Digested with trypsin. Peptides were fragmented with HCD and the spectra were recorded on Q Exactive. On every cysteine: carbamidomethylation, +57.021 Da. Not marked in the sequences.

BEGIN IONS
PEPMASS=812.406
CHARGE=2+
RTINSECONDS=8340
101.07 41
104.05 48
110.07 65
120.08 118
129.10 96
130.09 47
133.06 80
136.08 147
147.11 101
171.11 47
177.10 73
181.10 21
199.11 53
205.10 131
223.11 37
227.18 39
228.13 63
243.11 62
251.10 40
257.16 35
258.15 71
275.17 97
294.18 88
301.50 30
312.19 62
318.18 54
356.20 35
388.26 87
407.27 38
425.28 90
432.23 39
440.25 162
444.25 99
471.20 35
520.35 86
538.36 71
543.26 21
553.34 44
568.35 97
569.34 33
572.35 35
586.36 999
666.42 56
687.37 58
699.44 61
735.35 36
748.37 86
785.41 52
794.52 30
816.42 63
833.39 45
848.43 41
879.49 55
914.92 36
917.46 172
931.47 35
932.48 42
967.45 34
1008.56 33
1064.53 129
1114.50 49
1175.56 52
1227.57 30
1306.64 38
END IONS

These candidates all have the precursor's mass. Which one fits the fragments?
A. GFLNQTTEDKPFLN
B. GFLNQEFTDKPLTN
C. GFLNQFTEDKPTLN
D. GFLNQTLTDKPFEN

Answer C: GFLNQFTEDKPTLN. Matched b and y ion counts: 6 for A, 8 for B, 10 for C and 6 for D.

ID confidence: 99%
Fragment assignments: 917.46 (y8); 205.10 (b2); 1064.53 (y9); 120.08 (imm. F); 444.25 (y4); 294.18 (internal-PTL-H2O); 133.06 (y1); 177.10 (a2); 816.42 (y7); 228.13 (y2-H2O); 312.19 (internal-PTL); 687.37 (y6); 318.18 (b3); 1175.56 (y10-NH3); 101.07 (imm. Q); 432.23 (b4); 1306.64 (y11); 356.20 (internal-LNQ); 543.26 (b5-NH3)